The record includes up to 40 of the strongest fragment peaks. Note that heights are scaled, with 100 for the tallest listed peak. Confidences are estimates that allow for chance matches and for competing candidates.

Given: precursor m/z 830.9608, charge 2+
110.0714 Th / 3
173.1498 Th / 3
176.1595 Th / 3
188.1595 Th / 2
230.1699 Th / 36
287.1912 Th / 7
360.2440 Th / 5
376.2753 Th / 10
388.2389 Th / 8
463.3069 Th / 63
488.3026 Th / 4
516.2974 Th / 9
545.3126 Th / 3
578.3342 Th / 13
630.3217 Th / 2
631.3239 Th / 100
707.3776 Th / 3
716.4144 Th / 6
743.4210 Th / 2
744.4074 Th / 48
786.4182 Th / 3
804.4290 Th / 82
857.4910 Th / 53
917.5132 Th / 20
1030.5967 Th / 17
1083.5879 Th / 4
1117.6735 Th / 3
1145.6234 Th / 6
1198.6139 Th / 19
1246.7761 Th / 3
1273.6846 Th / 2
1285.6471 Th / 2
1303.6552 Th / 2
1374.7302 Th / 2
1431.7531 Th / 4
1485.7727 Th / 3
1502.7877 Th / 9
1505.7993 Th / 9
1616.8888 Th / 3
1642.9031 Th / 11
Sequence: (+229.16)-GTQDILPEDSK(+229.16), 0.99
Formula: C66[13C]8H123N15[15N]2O25
Calculated monoisotopic mass: 1659.9085 Da
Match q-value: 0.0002
Order not shown by the fragments: none
Peak identities:
b(4)	631.3239
y(5)	804.4290
y(2)	463.3069
b(6)	857.4910
b(5)	744.4074
whole tag	230.1699
y(6)	917.5132
b(9)	1198.6139
y(7)	1030.5967
y(3)	578.3342
y(1)	376.2753
b(3)	516.2974
b(2)	388.2389
b(1)	287.1912
a(5)	716.4144
y(8)	1145.6234
a(2)	360.2440
b(8)	1083.5879
a(3)	488.3026
y(4)	707.3776
y(5)-H2O	786.4182
b(10)	1285.6471
y(10)	1374.7302
y(9)	1273.6846

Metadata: Sample species: Staphylococcus aureus. Experimental condition: tmt mix: ticagrelor doses and temperatures (2D thermal proteome profiling). Proteolysis: trypsin. Measured on Q Exactive.